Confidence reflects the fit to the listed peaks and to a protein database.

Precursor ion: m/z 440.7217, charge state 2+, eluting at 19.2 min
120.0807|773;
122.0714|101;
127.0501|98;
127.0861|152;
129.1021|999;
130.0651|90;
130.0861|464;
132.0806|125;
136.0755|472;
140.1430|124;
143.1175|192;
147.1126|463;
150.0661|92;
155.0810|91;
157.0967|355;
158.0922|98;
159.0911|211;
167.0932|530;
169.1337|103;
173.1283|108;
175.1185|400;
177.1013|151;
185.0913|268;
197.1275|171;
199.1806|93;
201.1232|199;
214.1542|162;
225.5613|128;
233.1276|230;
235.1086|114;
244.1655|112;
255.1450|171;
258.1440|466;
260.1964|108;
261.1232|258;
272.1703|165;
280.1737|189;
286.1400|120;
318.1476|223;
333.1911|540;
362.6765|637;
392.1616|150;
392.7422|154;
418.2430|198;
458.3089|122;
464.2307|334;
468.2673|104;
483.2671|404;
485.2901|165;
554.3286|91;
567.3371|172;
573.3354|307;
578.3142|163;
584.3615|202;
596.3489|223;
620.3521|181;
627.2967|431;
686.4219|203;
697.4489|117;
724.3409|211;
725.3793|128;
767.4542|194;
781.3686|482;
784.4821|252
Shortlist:
#1 VGPYMWK | 99%
Formula: C43H61N9O9S | Theoretical neutral mass: 879.4313 Da | Mass error: -2.8 ppm | Explained intensity: 37% | Cleavages seen: 6 of 6 | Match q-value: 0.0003 | Precursor neutral mass: 879.429 Da
Peak annotations: 147.1126 y1+, 333.1911 y2+, 464.2307 y3+, 627.2967 y4+, 724.3409 y5+, 362.6765 y5++, 781.3686 y6+, 157.0967 b2+, 130.0861 y1-NH3+, 129.1021 a2+, 392.1616 internal PYM, 136.0755 imm(Y), 159.0911 imm(W)

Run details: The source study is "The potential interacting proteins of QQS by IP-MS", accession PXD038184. Organism(s): Arabidopsis thaliana. The sample: material: anthers; time: flower stage 12-15; extract: immunoprecipitate. The digestion used trypsin. Acquisition: HCD on LTQ.